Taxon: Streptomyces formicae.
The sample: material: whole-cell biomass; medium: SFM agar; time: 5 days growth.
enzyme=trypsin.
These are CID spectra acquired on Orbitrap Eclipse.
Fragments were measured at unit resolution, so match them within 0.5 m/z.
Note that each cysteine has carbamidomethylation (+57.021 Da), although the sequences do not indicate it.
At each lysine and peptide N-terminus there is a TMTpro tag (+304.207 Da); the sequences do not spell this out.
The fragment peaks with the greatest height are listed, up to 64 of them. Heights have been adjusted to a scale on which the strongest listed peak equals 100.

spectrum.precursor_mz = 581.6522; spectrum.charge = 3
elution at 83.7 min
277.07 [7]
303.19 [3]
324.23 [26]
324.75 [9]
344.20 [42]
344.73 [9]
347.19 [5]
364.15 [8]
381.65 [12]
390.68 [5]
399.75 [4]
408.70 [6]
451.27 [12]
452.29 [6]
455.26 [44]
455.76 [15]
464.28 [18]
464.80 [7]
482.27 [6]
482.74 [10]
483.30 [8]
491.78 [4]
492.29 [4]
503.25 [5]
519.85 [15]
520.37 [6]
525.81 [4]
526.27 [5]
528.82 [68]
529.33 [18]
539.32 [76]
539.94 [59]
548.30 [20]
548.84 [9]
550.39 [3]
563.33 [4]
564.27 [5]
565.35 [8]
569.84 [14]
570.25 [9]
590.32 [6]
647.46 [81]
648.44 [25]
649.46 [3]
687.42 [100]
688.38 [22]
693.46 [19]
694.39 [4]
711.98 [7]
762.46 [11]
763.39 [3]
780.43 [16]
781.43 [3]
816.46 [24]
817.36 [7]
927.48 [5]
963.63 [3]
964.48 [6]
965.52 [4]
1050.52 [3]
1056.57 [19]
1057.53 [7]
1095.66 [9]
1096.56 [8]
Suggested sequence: FLQSFEPSSIQR
ID confidence: confident
Modified residues: only the fixed ones; Molecular formula: C73[13C]7H124N18[15N]2O23; Theoretical neutral mass: 1741.9324 Da; Precursor mass error: +1.4 ppm; Intensity explained: 44%; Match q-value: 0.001; Source protein: glycerophosphodiester phosphodiesterase (KY5_1352c, A0A291Q3N0); Peptide ends: one end was not made by the enzyme
Peak assignments: 303.19 = y2, 503.25 = y4, 590.32 = y5, 687.42 = y6, 344.20 = y6^2+, 816.46 = y7, 408.70 = y7^2+, 963.63 = y8, 482.74 = y8^2+, 1050.52 = y9, 525.81 = y9^2+, 565.35 = b2, 693.46 = b3, 780.43 = b4, 927.48 = b5, 464.28 = b5^2+, 1056.57 = b6, 528.82 = b6^2+, 399.75 = y7-18^2+, 762.46 = b4-18, 519.85 = b6-18^2+, 711.98 = b10-18^2+, 688.38 = y6 isotope, 694.39 = b3 isotope, 781.43 = b4 isotope, 817.36 = y7 isotope, 1057.53 = b6 isotope